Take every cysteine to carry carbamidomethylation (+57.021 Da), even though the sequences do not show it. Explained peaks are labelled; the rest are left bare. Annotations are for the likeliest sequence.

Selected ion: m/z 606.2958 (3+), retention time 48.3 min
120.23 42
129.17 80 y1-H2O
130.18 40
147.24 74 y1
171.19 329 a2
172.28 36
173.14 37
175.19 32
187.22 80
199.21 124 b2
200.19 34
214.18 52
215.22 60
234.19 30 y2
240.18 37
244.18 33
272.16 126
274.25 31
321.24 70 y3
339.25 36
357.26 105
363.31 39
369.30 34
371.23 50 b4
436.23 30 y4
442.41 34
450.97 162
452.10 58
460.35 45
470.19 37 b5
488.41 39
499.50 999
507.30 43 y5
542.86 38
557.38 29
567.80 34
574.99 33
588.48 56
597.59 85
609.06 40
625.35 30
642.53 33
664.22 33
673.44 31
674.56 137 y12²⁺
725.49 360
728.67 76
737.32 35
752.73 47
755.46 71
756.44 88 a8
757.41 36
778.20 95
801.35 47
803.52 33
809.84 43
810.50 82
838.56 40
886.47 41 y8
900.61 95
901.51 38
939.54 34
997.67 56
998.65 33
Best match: VVDGVVNTM[+15.9949]HEIADSSK
Confidence in the match: 0.99
Modified residues: oxidation on M9
Chemical formula: C75H125N21O29S
Precursor error: -0.9 ppm
Intensity explained: 23%
Bonds covered: 9 of 16
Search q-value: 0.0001

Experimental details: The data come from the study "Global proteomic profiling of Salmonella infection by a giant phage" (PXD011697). Experimental condition: organism: Salmonella enterica serovar Typhimurium; material: cells; medium: M9CA medium with glucose. Digestion enzyme: trypsin. Source instrument: Orbitrap Fusion Lumos. Fragment m/z values are accurate only to about 0.5.